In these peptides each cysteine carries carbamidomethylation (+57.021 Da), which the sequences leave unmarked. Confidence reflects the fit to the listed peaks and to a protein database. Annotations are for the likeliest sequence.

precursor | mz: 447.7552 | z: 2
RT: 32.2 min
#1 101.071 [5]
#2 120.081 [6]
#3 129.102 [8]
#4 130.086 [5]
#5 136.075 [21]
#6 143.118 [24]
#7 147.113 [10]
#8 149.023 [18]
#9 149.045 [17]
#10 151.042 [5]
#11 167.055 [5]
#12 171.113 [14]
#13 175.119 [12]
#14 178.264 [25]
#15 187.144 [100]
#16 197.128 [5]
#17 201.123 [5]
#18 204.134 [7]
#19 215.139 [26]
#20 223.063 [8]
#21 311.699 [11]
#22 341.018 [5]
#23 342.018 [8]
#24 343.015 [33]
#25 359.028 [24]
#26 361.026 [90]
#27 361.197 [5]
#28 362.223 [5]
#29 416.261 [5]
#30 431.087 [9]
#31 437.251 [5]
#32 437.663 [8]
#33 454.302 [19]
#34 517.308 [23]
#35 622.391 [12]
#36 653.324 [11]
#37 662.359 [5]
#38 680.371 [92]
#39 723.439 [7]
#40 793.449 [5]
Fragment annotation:
mz,ion
175.119,y1
416.261,y3
517.308,y4
680.371,y5
793.449,y6
215.139,b2
662.359,y5-H2O
197.128,b2-H2O
187.144,a2
101.071,imm Q
136.075,imm Y
Proposed sequence: TLYTQIR (very strong)
Mods: none
Mass error: -1.4 ppm
Matched intensity: 42%
Bond coverage: 5 of 6
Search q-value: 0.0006
Order not shown by the fragments: Q5-I6

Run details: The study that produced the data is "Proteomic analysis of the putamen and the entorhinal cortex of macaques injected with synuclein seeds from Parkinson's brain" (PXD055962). Proteins were subjected to digestion with trypsin. How were the spectra acquired? On Orbitrap Fusion Lumos, using HCD.